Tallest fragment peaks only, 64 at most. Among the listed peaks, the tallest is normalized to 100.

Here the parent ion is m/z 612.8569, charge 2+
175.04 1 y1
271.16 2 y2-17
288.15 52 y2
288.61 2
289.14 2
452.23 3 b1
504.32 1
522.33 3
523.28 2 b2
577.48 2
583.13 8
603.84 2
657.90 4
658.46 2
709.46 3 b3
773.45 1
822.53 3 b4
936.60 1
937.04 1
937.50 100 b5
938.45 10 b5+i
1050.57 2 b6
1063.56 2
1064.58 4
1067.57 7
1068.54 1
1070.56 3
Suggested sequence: [TMTpro]-FAWIDIR (99%)
Modifications: a TMTpro tag on the N-terminus
Theoretical neutral mass: 1223.6987 Da
Precursor error: +0.4 ppm
Share of listed intensity explained: 79%
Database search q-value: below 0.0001
Source protein: 3,7-dideoxy-D-threo-hepto-2, 6-diulosonate synthase (KY5_6733, A0A291QJ63)
Species: Streptomyces formicae
Observed mass: 1223.699 Da
Residues the ladder does not order: none

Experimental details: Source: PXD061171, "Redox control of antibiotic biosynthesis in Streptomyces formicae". Organism: Streptomyces formicae. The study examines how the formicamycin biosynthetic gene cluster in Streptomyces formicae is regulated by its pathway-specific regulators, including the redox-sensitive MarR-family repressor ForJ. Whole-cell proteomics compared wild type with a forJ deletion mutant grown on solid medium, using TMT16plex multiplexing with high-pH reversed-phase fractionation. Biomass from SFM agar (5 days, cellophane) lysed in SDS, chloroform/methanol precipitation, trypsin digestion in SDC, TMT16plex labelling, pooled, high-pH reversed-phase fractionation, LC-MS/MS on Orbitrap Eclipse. Sample conditions: material: whole-cell biomass; medium: SFM agar; time: 5 days growth. Proteolysis: trypsin. Measured on Orbitrap Eclipse (CID). The fragment scans are low resolution (about ±0.5 m/z).